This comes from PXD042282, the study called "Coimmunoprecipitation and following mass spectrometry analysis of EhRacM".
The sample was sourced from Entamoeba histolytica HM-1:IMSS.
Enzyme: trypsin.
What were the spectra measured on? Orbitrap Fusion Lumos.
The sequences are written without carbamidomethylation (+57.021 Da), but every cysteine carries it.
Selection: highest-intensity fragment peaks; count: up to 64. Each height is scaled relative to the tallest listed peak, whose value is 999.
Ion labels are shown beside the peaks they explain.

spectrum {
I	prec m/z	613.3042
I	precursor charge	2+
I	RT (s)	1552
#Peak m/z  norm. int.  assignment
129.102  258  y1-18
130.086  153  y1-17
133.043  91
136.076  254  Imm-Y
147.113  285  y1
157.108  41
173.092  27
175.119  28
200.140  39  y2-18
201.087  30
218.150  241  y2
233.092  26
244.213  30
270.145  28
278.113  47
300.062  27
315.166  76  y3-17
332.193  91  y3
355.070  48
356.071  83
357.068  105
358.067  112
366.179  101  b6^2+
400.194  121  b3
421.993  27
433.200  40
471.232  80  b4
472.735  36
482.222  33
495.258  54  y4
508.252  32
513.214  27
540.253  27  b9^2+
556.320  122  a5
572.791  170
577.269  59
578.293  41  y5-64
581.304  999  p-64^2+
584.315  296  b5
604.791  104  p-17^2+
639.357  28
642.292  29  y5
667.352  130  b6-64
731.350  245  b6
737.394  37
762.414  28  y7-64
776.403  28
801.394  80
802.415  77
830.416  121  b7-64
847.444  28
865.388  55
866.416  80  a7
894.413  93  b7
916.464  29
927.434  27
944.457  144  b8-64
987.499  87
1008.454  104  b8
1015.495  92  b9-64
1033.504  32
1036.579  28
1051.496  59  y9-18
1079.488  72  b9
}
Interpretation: RQDAIM[+15.9949]YNAK
ID confidence: very high
Runners-up: n/a
Formula: C51H84N16O17S
Calculated mass: 1224.5921 Da
Mass error: +1.4 ppm
Matched intensity: 73%
Species: Entamoeba histolytica
Order not fixed by the main ion series: R1-D3